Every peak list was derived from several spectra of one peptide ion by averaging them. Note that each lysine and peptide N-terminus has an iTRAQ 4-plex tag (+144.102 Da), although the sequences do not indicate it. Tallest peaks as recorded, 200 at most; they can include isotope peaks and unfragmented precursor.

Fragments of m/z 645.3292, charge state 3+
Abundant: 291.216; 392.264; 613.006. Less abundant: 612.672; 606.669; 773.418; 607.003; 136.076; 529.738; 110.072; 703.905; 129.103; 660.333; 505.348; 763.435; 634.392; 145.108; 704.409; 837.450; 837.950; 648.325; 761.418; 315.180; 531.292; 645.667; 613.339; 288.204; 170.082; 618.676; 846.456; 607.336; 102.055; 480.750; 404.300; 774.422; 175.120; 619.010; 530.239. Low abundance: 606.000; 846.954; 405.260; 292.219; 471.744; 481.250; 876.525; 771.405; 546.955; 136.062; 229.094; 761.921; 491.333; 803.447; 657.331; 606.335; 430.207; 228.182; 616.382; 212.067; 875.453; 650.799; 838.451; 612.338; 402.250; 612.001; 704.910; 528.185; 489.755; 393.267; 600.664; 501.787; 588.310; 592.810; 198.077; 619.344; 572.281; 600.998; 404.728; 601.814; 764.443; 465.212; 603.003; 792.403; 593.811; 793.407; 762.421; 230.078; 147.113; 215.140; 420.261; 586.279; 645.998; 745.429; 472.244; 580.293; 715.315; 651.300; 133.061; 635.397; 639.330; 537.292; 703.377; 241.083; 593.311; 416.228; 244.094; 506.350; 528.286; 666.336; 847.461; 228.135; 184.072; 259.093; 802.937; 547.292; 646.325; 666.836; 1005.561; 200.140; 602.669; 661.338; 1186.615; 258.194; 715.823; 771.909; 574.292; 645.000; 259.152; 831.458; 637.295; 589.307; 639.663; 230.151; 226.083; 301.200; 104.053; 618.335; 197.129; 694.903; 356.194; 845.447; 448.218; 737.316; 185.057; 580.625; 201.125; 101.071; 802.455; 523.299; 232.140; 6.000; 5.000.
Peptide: ST[Phospho]DKEEIEELTK
Certainty: 50%
Lower-ranked matches: S[Phospho]TDKEEIEELTK 50%
Localization is not certain.
Annotation (first sequence):
mz,ion
291.216,y1
392.264,y2
505.348,y3
634.392,y4
763.435,y5
876.525,y6
1005.561,y7
703.905,y9^2
761.418,y10^2
232.140,b1
528.185,b3
465.212,b5^2
529.738,b6^2
586.279,b7^2
650.799,b8^2
715.315,b9^2
616.382,y4-H2O
745.429,y5-H2O
694.903,y9-H2O^2
802.937,y11-H3PO4^2
315.180,b2-H3PO4
430.207,b3-H3PO4
416.228,b5-H3PO4^2
480.750,b6-H3PO4^2
537.292,b7-H3PO4^2
601.814,b8-H3PO4^2
666.336,b9-H3PO4^2
612.672,parent-H3PO4^3
639.330,parent-H2O^3
197.129,int LT-H2O
215.140,int LT
241.083,int EE-H2O
259.093,int EE
402.250,int KE
531.292,int KEE
646.325,int DKEE
102.055,imm(E)
145.108,cleaved tag
292.219,y1 13C
393.267,y2 13C
481.250,b6-H3PO4^2 13C
506.350,y3 13C
530.239,b6^2 13C
613.006,parent-H3PO4^3 13C
613.339,parent-H3PO4^3 13C2
635.397,y4 13C
639.663,parent-H2O^3 13C
651.300,b8^2 13C
666.836,b9-H3PO4^2 13C
704.409,y9^2 13C
704.910,y9^2 13C2
715.823,b9^2 13C
761.921,y10^2 13C
762.421,y10^2 13C2
764.443,y5 13C
803.447,y11-H3PO4^2 13C

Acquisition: Biological source: Plasmodium falciparum. The data were collected using HCD fragmentation.